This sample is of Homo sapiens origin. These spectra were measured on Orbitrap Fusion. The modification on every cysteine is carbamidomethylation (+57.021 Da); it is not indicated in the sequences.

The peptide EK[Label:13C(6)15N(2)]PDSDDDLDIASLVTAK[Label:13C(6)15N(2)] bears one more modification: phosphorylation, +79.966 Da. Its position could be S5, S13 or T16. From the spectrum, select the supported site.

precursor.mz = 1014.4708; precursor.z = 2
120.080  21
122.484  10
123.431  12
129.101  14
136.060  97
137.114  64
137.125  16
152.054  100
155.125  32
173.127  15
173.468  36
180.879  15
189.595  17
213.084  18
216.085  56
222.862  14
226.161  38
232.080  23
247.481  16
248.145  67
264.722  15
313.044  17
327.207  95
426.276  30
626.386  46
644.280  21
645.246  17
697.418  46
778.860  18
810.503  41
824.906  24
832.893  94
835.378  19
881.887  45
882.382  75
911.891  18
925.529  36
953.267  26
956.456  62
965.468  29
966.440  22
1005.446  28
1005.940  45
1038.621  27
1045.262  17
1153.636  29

The signal assigned to y(6) at 626.386, y(7) at 697.418 and y(8) at 810.503 is compatible with S5 and not with S13. A fit to y(3) at 327.207, y(6) at 626.386 and y(7) at 697.418 is obtained with S5 and not with T16. So it is S5: EK[Label:13C(6)15N(2)]PDS[Phospho]DDDLDIASLVTAK[Label:13C(6)15N(2)].

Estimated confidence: 0.99
Matched peaks:
327.207	y(3)
832.893	y(16)-H3PO4++
882.382	y(16)++ iso1
248.145	b(2)-H2O
137.114	y(1)-H2O
626.386	y(6)
697.418	y(7)
1005.940	prec-NH3++
881.887	y(16)++
810.503	y(8)
226.161	y(2)
925.529	y(9)
155.125	y(1)
426.276	y(4)
965.468	prec-H3PO4++
1153.636	y(11)
1005.446	prec-H2O++
1038.621	y(10)
213.084	internal PD